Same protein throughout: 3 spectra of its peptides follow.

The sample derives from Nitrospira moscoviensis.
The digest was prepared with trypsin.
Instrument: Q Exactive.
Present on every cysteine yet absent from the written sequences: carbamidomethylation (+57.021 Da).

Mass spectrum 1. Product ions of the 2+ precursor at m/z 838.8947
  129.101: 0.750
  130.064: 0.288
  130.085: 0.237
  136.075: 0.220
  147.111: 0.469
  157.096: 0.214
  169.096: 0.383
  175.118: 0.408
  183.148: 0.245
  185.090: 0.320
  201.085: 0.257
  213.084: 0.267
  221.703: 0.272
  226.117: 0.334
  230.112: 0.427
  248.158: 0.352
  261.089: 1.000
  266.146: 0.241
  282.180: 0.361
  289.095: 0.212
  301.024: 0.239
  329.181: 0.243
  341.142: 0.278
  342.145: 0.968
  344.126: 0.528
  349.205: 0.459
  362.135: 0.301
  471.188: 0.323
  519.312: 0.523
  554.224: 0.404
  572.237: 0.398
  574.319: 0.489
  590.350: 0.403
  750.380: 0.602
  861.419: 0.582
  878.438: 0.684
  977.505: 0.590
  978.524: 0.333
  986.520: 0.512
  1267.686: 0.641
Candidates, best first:
#1 (-17.03)-QVMETQVQCAGLTTK: 99%
Interpreted peaks: y1 at 147.111; y2 at 248.158; y3 at 349.205; y5 at 519.312; y6 at 590.350; y7 at 750.380; y8 at 878.438; y9 at 977.505; b3 at 342.145; b4 at 471.188; b5 at 572.237; y1-H2O at 129.101; y1-NH3 at 130.085; y8-NH3 at 861.419; b5-H2O at 554.224; internal TQ at 230.112; internal ME at 261.089; internal QC at 289.095; internal TQV at 329.181; internal MET-H2O at 344.126; internal MET at 362.135

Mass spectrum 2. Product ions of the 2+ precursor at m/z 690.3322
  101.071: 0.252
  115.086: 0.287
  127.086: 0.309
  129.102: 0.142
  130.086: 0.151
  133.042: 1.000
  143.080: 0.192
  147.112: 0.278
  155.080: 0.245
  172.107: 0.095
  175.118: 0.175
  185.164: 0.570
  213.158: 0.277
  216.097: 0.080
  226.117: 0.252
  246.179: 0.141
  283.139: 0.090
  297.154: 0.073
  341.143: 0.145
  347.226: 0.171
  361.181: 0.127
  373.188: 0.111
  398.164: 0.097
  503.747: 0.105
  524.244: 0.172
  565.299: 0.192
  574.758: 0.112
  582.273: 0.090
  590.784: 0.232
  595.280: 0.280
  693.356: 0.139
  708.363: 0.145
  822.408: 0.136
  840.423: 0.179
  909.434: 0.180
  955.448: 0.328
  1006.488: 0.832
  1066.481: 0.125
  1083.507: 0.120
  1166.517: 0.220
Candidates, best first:
#1 AAGPQDFQSMTVK: 99%
Interpreted peaks: y1 at 147.112; y2 at 246.179; y3 at 347.226; y5 at 565.299; y6 at 693.356; y7 at 840.423; y8 at 955.448; y9 at 1083.507; y10 2+ at 590.784; b2 at 143.080; b4 at 297.154; y1-H2O at 129.102; y1-NH3 at 130.086; y7-H2O at 822.408; y9-NH3 at 1066.481; y10-NH3 2+ at 582.273; a2 at 115.086; a3 at 172.107; internal AGP at 226.117; internal GPQ at 283.139; internal PQD at 341.143; internal GPQD at 398.164; Q immonium at 101.071

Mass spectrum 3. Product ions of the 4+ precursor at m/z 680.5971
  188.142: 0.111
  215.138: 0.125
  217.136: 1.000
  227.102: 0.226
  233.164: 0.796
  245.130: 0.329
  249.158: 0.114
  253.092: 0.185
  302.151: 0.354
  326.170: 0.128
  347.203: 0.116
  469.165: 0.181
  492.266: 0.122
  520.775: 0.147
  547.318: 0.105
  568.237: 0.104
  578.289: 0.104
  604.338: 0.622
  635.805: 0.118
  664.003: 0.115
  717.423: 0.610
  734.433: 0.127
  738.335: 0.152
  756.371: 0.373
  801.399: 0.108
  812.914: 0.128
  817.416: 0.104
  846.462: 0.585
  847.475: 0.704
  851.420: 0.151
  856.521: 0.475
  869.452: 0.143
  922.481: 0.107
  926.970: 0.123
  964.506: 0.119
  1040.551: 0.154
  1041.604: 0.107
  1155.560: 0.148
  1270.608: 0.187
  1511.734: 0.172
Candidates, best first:
#1 LMGIVSEHDLLGALDDGHELGTVTAR: 99%
Interpreted peaks: y3 at 347.203; y5 at 547.318; y6 at 604.338; y7 at 717.423; y8 at 846.462; y9 2+ at 492.266; y10 at 1040.551; y10 2+ at 520.775; y11 at 1155.560; y11 2+ at 578.289; y12 at 1270.608; y12 2+ at 635.805; y15 at 1511.734; y15 2+ at 756.371; y16 2+ at 812.914; y17 2+ at 869.452; y18 2+ at 926.970; y19 3+ at 664.003; b2 at 245.130; b3 at 302.151; a2 at 217.136; internal HD at 253.092; internal SEHD at 469.165

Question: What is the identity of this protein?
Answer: CBS domain-containing protein (NITMOv2_3859, A0A0K2GH30).

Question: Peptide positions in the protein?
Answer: AAGPQDFQSMTVK (9-21), QVMETQVQCAGLTTK (22-36), LMGIVSEHDLLGALDDGHELGTVTAR (60-85).

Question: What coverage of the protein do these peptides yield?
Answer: 37% of the sequence (54 out of 147 residues).